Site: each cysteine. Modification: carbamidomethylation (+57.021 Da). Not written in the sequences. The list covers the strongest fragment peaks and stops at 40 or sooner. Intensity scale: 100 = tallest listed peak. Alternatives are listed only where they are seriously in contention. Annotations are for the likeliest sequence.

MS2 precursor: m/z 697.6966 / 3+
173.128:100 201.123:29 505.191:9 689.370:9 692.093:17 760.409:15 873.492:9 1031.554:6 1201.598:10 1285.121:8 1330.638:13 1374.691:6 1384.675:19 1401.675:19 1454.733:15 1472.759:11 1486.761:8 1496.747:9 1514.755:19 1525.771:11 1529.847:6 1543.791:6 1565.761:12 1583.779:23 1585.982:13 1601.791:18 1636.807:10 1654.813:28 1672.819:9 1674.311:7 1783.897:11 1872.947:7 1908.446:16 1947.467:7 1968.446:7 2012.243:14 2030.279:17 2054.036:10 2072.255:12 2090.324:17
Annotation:
- b2, 201.123
- b15, 1601.791
- b18, 1872.947
- b15-H2O, 1583.779
- b17-H2O, 1783.897
- a2, 173.128
Peptide call: SLEGVQDELHTLAHALSAIS
Match confidence: possible, 60%
Measured neutral mass: 2090.068 Da

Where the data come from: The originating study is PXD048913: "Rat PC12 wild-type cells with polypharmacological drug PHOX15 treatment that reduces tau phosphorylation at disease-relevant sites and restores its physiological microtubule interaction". The sample derives from Rattus norvegicus. Enzyme: trypsin. Note that the instrument was Q Exactive.